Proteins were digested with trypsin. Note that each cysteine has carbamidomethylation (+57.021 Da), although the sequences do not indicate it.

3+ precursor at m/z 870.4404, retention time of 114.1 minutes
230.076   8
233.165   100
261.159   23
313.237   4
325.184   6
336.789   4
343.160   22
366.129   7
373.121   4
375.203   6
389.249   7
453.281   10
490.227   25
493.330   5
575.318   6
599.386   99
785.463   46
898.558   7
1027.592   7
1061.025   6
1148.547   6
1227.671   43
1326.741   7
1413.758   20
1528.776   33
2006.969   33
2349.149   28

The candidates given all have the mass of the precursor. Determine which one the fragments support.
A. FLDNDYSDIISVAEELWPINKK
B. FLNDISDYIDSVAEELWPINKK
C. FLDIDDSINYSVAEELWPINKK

Option B, FLNDISDYIDSVAEELWPINKK. Matched b and y ion counts: 11 for A, 13 for B and 11 for C.

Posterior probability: 0.99
Peak assignments: 230.076 -> int(ND), 233.165 -> a2, 261.159 -> b2, 325.184 -> int(PIN), 343.160 -> int(LND), 366.129 -> int(SDY), 375.203 -> b3, 389.249 -> y3, 453.281 -> int(PINK), 490.227 -> b4, 599.386 -> y5, 785.463 -> y6, 898.558 -> y7, 1027.592 -> y8, 1227.671 -> y10, 1326.741 -> y11, 1413.758 -> y12, 1528.776 -> y13, 2349.149 -> y20